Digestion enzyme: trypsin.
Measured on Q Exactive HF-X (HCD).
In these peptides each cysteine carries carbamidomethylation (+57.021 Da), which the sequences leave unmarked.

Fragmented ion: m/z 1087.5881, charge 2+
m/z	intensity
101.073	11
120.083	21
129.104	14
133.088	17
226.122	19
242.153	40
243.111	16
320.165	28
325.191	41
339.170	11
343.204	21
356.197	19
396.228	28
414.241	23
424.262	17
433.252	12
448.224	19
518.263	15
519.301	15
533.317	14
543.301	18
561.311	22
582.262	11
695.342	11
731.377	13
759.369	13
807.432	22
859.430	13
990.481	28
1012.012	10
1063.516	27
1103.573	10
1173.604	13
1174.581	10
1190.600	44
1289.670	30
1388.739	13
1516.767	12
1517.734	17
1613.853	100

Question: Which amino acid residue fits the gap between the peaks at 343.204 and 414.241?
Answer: Peak-to-peak difference 71.037; matches alanine (A), residue mass 71.037.

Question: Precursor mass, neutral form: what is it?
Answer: Mass (neutral) 2173.162 Da, computed as (m/z − 1.00728) × 2.

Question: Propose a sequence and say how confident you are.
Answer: IQTAFPQVVSIMQNVNQEK (0.99)

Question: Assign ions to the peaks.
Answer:
- 518.26: y4
- 731.38: y6
- 990.48: y8
- 1103.57: y9
- 1190.60: y10
- 1289.67: y11
- 1388.74: y12
- 1613.85: y14
- 807.43: y14(2+)
- 242.15: b2
- 343.20: b3
- 414.24: b4
- 561.31: b5
- 129.10: y1-18
- 325.19: b3-18
- 396.23: b4-18
- 543.30: b5-18
- 533.32: a5
- 226.12: PQ internal
- 243.11: QN internal
- 320.17: TAF internal
- 424.26: PQVV internal
- 448.22: QTAF internal
- 101.07: immonium Q
- 120.08: immonium F